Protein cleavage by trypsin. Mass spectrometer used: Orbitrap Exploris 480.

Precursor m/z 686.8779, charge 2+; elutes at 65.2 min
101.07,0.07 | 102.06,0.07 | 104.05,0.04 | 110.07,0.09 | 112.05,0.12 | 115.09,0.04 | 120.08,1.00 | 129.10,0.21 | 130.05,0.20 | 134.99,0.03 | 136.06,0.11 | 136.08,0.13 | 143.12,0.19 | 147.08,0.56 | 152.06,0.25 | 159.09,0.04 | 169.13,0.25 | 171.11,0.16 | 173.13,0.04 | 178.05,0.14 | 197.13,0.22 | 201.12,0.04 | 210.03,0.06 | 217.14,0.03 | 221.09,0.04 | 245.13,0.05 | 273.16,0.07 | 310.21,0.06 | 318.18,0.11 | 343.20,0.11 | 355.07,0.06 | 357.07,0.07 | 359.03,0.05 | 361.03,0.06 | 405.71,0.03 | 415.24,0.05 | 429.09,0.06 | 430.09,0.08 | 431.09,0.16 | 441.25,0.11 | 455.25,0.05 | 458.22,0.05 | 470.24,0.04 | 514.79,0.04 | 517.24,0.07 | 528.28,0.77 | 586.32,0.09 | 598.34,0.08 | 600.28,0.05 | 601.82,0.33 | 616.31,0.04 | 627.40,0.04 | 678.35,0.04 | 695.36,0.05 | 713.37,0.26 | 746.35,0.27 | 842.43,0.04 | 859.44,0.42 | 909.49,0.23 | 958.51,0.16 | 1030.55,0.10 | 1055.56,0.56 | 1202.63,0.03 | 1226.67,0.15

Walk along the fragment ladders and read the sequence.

The neutral mass is 1371.741 Da for the 2+ precursor at m/z 686.8779.

y-ion series, C-terminus onward, starting at 19.018 (water plus a proton):
y1 147.08: +128.06 = Q
y3 343.20: +196.12 = a gap that may be P + V (this step gives no order)
y4 458.22: +115.02 = D
y5 586.32: +128.10 = K
y6 746.35: +160.03 = C(+57.02)
y7 859.44: +113.09 = L/I
y8 958.51: +99.07 = V
y9 1055.56: +97.05 = P
y10 1202.63: +147.07 = F
Last y ion to whole peptide (MH+): 170.12 = a gap that may be A + V, or G + L/I (this step gives no order)

b-ion ladder, read starting at the N-terminus, from a single proton (1.007):
b2 171.11: +170.10 = a gap that may be A + V, or G + L/I (this step gives no order)
b3 318.18: +147.07 = F
b4 415.24: +97.06 = P
b? 1030.55: +615.31 = a stretch that the mass alone does not identify
b? 1226.67: +196.12 = a gap that may be P + V (this step gives no order)
Difference between MH+ less water and the last b ion: 128.07 = Q

The steps fix [gap 170.10]FPVLC(cam)KD[gap 196.12]Q, where a mass stands for residues that they leave open. I and L are not distinguished.

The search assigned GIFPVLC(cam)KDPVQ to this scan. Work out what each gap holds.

170.10 Da is GI, whose residues add up to 170.106.
196.12 Da is PV, whose residues add up to 196.121.
Peptide mass: 1371.722 Da (calculated).

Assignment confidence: high
Peak labels:
101.07,imm. Q
120.08,imm. F
130.05,y1-17
143.12,a2
147.08,y1
169.13,PV-28 internal
171.11,b2
197.13,PV internal
217.14,FP-28 internal
245.13,FP internal
310.21,PVL internal
318.18,b3
343.20,y3
415.24,b4
458.22,y4
470.24,PVLC(cam) internal
517.24,LC(cam)KD internal
528.28,y9^2
586.32,y5
598.34,PVLC(cam)K internal
601.82,y10^2
678.35,p-17^2
713.37,PVLC(cam)KD internal
746.35,y6
859.44,y7
958.51,y8
1030.55,b9
1055.56,y9
1202.63,y10
1226.67,b11